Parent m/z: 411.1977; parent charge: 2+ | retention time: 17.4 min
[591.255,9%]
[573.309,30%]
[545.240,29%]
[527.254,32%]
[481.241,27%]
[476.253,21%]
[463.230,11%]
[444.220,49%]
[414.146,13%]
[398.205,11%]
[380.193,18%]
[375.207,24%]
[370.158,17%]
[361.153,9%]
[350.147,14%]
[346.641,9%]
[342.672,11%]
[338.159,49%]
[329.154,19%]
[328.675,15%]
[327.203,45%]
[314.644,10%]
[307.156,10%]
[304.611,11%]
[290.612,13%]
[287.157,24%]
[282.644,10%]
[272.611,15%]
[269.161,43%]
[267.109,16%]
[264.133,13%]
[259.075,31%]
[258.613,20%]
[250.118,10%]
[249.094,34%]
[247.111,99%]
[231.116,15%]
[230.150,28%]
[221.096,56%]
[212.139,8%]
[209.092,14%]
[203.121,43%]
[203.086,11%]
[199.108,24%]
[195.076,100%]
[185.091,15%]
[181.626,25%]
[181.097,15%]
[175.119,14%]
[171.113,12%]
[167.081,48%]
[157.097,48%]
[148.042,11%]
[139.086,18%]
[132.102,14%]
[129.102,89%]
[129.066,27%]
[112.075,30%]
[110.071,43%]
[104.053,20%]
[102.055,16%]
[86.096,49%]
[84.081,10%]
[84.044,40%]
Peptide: M(ox)TPTKPM, high, 95%
PTMs: oxidation on M1
Elemental formula: C34H60N8O11S2
Calculated monoisotopic mass: 820.3823 Da
Error: -1.8 ppm
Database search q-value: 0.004
Termini: one end was not made by the enzyme
Residues the ladder does not order: M1-T2, P6-M7
Annotation:
y2 247.11
y3 375.21
y4 476.25
y5 573.31
y5^2+ 287.16
b2 249.09
y6-18^2+ 328.68
b2-64 185.09
a2 221.10
imm(K-17) 84.08
imm(M) 104.05

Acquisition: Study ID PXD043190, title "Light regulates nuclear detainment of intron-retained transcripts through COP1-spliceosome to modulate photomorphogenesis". organism=Arabidopsis thaliana. Recorded for this sample: genotype: DCS2 overexpression (YFP tag); treatment: immunoprecipitation bait DCS2 (YFP tag). Proteins were cut into peptides with trypsin. Fragmentation: HCD; instrument: Orbitrap Fusion.